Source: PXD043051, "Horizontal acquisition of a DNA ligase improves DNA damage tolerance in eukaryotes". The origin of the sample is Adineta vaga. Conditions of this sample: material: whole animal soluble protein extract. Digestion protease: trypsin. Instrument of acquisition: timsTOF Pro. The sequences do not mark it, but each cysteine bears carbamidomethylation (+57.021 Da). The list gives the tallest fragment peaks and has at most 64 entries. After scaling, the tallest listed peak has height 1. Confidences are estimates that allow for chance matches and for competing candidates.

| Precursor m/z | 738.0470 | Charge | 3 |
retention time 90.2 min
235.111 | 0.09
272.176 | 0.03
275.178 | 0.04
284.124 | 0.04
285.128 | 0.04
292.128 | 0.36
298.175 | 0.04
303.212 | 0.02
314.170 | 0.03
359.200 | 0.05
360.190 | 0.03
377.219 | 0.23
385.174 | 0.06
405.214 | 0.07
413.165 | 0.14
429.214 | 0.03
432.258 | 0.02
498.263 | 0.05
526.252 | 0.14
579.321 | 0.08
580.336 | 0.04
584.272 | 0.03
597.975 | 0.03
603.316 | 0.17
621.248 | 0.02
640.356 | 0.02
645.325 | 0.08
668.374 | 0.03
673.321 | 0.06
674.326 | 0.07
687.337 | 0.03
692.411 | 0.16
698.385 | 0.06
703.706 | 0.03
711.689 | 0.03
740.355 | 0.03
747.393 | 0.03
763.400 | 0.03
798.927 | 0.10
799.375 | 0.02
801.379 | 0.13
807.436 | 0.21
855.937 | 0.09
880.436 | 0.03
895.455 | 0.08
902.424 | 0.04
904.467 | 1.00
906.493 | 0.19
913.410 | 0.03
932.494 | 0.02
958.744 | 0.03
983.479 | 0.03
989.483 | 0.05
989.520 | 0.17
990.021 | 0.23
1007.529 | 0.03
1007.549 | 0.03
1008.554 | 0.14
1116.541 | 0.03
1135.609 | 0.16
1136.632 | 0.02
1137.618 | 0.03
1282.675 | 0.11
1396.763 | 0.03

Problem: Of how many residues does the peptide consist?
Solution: Length: 19 residues.

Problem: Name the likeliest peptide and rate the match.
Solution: {"AYGLPDAELFQTVDLFEKR": "confident, 99%"}

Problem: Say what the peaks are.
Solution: 904.467 (y15^2), 292.128 (b3), 990.021 (y17^2 13C), 377.219 (a4), 807.436 (y6), 906.493 (y7), 989.520 (y17^2), 692.411 (y5), 1135.609 (y9), 413.165 (int. PDAE), 526.252 (int. PDAEL), 1282.675 (y10), 855.937 (y14^2), 235.111 (b2), 579.321 (y4), 895.455 (y15-H2O^2), 405.214 (b4), 673.321 (int. PDAELF), 698.385 (y11^2), 284.124 (int. PDA), 314.170 (int. AEL), 1007.549 (y8), 432.258 (y3), 799.375 (b8-H2O), 303.212 (y2)

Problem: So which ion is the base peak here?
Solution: m/z 904.467 is due to y15^2, that is, the last 15 residues (PDAELFQTVDLFEKR), charge 2+.

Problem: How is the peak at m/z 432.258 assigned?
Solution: The ion observed at m/z 432.258 is y3. It represents the last 3 residues (EKR), charge 1+.